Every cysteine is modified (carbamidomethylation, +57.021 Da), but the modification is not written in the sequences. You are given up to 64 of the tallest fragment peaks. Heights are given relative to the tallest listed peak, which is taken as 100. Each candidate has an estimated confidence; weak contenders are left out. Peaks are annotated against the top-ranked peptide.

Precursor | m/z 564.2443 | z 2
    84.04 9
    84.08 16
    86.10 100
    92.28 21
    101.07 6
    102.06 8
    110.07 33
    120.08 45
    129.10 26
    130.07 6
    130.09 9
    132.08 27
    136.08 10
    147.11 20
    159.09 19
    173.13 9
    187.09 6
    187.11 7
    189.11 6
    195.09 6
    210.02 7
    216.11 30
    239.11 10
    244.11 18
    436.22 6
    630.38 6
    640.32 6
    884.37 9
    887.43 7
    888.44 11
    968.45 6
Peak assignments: 120.08 imm(F), 216.11 a2+, 129.10 y1-H2O+, 147.11 y1+, 159.09 imm(W), 244.11 b2+, 84.08 imm(K-NH3), 84.04 imm(E-H2O), 130.09 y1-NH3+, 884.37 y8+, 102.06 imm(E), 436.22 y4+, 640.32 y6+
Putative peptide: GWDEGFASMK
Probability correct: 0.90
Intensity explained: 44%
Backbone bonds with an ion: 4 of 9
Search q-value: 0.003
Neutral mass: 1126.474 Da
Order taken from the database: G1-W2, D3-E4, G5-F6, A7-M9

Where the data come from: Recorded for this sample: organism: Thalassiosira pseudonana; strain: CCMP1335; material: whole cells; treatment: zinc added (no cobalt); time: log phase; medium: EDTA-buffered trace metal seawater medium. Proteolysis was carried out with trypsin. Spectrometer: Q Exactive.